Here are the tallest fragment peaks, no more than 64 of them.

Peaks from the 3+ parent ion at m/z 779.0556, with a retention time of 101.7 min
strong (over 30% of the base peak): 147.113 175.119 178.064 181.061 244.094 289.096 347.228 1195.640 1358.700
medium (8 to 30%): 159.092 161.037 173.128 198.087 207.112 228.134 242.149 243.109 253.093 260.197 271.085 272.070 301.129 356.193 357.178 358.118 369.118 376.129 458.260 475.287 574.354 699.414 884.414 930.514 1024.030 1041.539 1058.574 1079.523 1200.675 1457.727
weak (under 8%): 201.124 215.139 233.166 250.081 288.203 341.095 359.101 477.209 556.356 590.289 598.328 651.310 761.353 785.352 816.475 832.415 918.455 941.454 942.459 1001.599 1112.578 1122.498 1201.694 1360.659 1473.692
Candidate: C(cam)QSFNQLVYHQNEIVQSLK
Estimated probability: 0.99
Calculated monoisotopic mass: 2334.1427 Da
Bonds covered: 12 of 18
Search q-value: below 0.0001
Peaks accounted for: 147.113 y1, 173.128 int. SL-28, 201.124 int. SL, 228.134 int. VQ, 242.149 int. QL, 243.109 int. NQ, 244.094 int. NE, 260.197 y2, 271.085 b2-18, 272.070 b2-17, 289.096 b2, 301.129 int. YH, 347.228 y3, 356.193 int. NQL, 357.178 int. NEI, 358.118 b3-18, 359.101 b3-17, 376.129 b3, 458.260 y4-17, 475.287 y4, 477.209 int. QSFN, 574.354 y5, 598.328 y10^2, 816.475 y7, 930.514 y8, 1024.030 y17^2, 1041.539 y9-17, 1058.574 y9, 1122.498 b9-18, 1195.640 y10, 1358.700 y11

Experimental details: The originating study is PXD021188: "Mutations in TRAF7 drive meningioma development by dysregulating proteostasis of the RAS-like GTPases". The sample analysed here came from Homo sapiens. Recorded for this sample: material: primary meningeal cells; extract: tryptic digest, total proteome. Digest: trypsin. Instrument = Q Exactive HF.